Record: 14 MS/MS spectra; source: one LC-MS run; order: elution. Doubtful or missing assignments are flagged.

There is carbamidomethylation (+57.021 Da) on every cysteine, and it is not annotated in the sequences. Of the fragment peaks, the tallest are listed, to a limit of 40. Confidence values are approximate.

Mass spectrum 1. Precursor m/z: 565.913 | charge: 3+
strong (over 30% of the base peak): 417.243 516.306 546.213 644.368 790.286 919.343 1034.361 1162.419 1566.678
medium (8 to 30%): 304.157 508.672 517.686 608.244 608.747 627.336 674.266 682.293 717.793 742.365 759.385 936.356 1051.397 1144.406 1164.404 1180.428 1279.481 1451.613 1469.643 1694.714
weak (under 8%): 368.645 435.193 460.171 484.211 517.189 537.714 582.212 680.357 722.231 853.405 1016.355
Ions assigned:
304.157 y2 +ER
417.243 y3 +L
516.306 y4 +V
644.368 y5 +Q
759.385 y6 +D
1469.643 y12
1566.678 y13 +P
1180.428 b10
1279.481 b11 +V
627.336 y5-NH3
742.365 y6-NH3
1451.613 y12-H2O
790.286 b7-H2O
919.343 b8-H2O
460.171 b8-H2O^2
1034.361 b9-H2O
517.686 b9-H2O^2
1162.419 b10-H2O
582.212 b10-NH3^2
435.193 internal PAEH
Proposed sequence: EPAEHEDEDQVLER (prob. 0.99)

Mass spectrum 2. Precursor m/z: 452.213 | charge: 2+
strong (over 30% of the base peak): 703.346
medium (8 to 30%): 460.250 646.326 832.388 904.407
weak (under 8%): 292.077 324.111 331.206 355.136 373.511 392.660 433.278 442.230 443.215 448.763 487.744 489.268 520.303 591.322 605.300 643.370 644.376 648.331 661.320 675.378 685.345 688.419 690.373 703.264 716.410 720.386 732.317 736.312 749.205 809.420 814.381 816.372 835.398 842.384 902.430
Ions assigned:
331.206 y3 +GVR
460.250 y4 +E
646.326 y5 +W
703.346 y6 +G
832.388 y7 +E
814.381 y7-H2O
443.215 precursor-H2O^2
Proposed sequence: AEGWEGVR (prob. 0.99)

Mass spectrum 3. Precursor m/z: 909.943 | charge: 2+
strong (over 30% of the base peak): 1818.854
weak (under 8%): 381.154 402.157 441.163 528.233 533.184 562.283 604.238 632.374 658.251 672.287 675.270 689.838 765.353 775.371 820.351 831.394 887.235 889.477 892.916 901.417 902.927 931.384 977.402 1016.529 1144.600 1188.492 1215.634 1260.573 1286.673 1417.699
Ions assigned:
1016.529 y9
1144.600 y10 +Q
1215.634 y11 +A
1286.673 y12 +A
1417.699 y13 +M
402.157 b4
604.238 b6 +MA
675.270 b7 +A
931.384 b9 +QQ
1188.492 b11 +EQ
765.353 y14-NH3^2
658.251 b7-NH3
901.417 precursor-NH3^2
1818.854 precursor
Proposed sequence: TGNEMAAQQEQTQLAAK (prob. 0.90)

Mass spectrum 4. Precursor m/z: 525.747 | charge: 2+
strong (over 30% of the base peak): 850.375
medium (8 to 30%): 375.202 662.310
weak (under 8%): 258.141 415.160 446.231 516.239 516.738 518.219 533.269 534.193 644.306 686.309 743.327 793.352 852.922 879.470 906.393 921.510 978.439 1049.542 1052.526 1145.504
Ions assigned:
375.202 y3 +PMK
446.231 y4 +A
533.269 y5 +S
662.310 y6 +E
793.352 y7 +M
850.375 y8 +G
258.141 b3 +SIG
518.219 b5 +ME
516.239 y5-NH3
644.306 y6-H2O
516.738 precursor-H2O^2
Proposed sequence: SIGMESAPMK (prob. 0.99)

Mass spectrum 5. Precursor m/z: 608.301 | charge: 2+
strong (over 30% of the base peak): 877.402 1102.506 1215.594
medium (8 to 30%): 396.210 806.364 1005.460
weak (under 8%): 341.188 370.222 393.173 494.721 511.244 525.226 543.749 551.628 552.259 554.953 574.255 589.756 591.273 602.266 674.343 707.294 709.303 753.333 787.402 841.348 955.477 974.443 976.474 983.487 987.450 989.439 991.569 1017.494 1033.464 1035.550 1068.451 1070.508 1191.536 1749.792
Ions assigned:
393.173 y3 +MDK
707.294 y6 +DQA
806.364 y7 +V
877.402 y8 +A
1005.460 y9 +Q
1102.506 y10 +P
574.255 y5-H2O
987.450 y9-H2O
494.721 y9-NH3^2
1215.594 precursor
511.244 internal PQAVD
Proposed sequence: IPQAVDQAMDK (prob. 0.99)

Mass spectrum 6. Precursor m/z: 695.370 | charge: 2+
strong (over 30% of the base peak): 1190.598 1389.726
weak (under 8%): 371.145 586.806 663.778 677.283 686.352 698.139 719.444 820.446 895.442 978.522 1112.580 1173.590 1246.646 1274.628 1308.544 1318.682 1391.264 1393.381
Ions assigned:
820.446 y8
978.522 y10 +GT
1190.598 y12 +PD
1318.682 y13 +K
1112.580 b12
1173.590 y12-NH3
586.806 y12-H2O^2
686.352 precursor-H2O^2
1389.726 precursor
Proposed sequence: AKPDGTTTLGGIMK (prob. 0.90)

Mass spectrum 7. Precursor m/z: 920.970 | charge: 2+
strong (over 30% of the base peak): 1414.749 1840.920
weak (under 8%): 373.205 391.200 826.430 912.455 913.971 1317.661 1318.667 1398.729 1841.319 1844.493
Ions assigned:
373.205 y3 +PEK
826.430 y7
1317.661 y12
1414.749 y13 +P
912.455 precursor-NH3^2
1318.667 y12+i
Proposed sequence: EPLSPPPPAEPQVEPEK (prob. 0.90)

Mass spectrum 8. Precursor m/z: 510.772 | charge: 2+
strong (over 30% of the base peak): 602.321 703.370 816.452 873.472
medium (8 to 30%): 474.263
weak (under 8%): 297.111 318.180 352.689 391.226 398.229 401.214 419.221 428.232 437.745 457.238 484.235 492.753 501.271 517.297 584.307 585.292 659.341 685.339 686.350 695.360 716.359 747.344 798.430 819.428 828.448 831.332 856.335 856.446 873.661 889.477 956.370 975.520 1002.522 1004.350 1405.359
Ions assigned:
474.263 y4
602.321 y5 +Q
703.370 y6 +T
816.452 y7 +L
873.472 y8 +G
318.180 b3 +FGL
419.221 b4 +T
457.238 y4-NH3
584.307 y5-H2O
585.292 y5-NH3
856.446 y8-NH3
428.232 y8-H2O^2
401.214 b4-H2O
Proposed sequence: FGLTQDALR (prob. 0.99)

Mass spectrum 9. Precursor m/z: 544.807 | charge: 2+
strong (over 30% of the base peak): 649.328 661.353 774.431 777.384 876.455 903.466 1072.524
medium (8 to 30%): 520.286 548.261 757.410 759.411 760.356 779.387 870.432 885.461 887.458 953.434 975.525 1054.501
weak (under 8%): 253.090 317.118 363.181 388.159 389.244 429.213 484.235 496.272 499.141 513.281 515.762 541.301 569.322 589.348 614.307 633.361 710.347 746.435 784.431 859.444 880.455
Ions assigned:
389.244 y3 +ITR
520.286 y4 +M
649.328 y5 +E
777.384 y6 +Q
876.455 y7 +V
975.525 y8 +V
569.322 b5
760.356 y6-NH3
Proposed sequence: LVVQEMITR (prob. 0.99)

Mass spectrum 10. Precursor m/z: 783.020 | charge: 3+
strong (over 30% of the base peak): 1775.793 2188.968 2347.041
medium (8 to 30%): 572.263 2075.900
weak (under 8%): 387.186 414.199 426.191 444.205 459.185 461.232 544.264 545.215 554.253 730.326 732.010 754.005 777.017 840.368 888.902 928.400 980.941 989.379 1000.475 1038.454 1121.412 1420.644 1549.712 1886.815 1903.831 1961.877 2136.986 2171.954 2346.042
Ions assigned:
1000.475 y8
1420.644 y12
1549.712 y13 +E
1775.793 y15 +PE
1903.831 y16 +Q
980.941 y17^2 +G
2075.900 y18 +D
1038.454 y18^2
2188.968 y19 +L
730.326 y19^3
754.005 y20^3 +A
387.186 b4
444.205 b5 +G
572.263 b6 +Q
1886.815 y16-NH3
2171.954 y19-NH3
426.191 b5-H2O
554.253 b6-H2O
928.400 b18-H2O^2
777.017 precursor-H2O^3
2347.041 precursor
414.199 internal LDGQ
Proposed sequence: SALDGQPEEPDHAPDENAWLR (prob. 0.90)

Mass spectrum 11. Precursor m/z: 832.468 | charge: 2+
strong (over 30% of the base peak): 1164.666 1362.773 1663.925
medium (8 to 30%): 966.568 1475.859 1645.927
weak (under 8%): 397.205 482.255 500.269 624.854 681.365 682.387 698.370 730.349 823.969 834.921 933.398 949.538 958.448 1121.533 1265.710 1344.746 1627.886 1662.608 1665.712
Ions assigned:
966.568 y9
1164.666 y11 +PT
1265.710 y12 +T
1362.773 y13 +P
1475.859 y14 +L
500.269 b5
698.370 b7 +PT
949.538 y9-NH3
624.854 y12-NH3^2
1344.746 y13-H2O
482.255 b5-H2O
1663.925 precursor
397.205 internal PTPT
Proposed sequence: STLPTPTPGPSQVLIR (prob. 0.90)

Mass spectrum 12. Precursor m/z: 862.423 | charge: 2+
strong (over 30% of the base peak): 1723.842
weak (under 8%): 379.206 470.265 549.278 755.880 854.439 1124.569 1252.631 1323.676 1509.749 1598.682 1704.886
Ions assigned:
549.278 y5
379.206 b4
Proposed sequence: HAVAYLEDYITATEK (prob. 0.60)

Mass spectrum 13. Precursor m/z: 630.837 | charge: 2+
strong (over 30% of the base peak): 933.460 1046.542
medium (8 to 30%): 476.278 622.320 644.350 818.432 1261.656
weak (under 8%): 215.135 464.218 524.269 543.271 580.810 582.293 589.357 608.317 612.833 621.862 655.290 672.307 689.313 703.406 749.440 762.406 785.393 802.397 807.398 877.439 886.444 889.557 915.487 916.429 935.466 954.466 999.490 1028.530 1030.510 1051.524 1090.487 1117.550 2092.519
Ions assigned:
476.278 y4
589.357 y5 +L
703.406 y6 +N
818.432 y7 +D
933.460 y8 +D
1046.542 y9 +L
215.135 b2 +TL
672.307 b6
785.393 b7 +L
886.444 b8 +T
916.429 y8-NH3
1028.530 y9-H2O
655.290 b6-NH3
622.320 precursor-NH3^2
Proposed sequence: TLLDDNLTLSR (prob. 0.99)

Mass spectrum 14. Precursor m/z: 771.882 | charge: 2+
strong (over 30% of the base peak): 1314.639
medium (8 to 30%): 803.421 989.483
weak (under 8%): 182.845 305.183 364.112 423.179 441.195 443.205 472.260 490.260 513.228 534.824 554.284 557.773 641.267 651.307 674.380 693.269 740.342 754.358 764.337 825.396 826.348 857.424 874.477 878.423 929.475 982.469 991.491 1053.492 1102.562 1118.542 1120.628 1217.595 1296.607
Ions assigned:
305.183 y3 +SAK
490.260 y5 +AN
674.380 y7 +LA
803.421 y8 +E
989.483 y10 +DA
1102.562 y11 +L
1217.595 y12 +D
1314.639 y13 +P
441.195 b4
554.284 b5 +L
740.342 b7 +DA
982.469 b9 +EL
857.424 y9-NH3
Proposed sequence: DLPDLDAELAANSAK (prob. 0.99)

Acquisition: Species: Periconia digitata. Experimental condition: strain: Y3 (CNCM I-4278); material: mycelium. The proteins were cleaved with trypsin. Note that the instrument was timsTOF Pro.